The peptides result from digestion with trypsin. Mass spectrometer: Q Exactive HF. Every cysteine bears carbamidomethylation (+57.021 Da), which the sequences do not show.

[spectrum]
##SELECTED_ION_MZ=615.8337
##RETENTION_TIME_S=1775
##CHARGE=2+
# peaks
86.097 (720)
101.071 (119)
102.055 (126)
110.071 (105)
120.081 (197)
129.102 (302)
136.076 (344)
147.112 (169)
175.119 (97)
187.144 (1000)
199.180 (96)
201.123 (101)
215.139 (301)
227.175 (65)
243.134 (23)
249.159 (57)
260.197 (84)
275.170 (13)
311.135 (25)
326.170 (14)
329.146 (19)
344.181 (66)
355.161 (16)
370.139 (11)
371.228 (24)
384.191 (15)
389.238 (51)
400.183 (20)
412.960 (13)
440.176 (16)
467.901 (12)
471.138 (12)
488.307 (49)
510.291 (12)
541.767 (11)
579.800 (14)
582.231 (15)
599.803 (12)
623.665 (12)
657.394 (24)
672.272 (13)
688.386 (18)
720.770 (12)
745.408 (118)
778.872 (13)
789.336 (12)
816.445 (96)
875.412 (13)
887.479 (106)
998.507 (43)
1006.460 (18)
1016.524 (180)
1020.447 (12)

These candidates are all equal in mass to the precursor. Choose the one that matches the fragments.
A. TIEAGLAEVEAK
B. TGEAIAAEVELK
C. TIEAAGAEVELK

TIEAAGAEVELK, choice C. Number of matched b and y ions: 6 for A, 5 for B and 11 for C.

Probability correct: 99%
Explained peaks: 147.112 y1, 260.197 y2, 389.238 y3, 488.307 y4, 688.386 y6, 745.408 y7, 816.445 y8, 887.479 y9, 1016.524 y10, 215.139 b2, 344.181 b3, 129.102 y1-H2O, 371.228 y3-H2O, 998.507 y10-H2O, 326.170 b3-H2O, 187.144 a2, 243.134 int(IE), 329.146 int(EAAG), 86.097 imm L/I, 102.055 imm E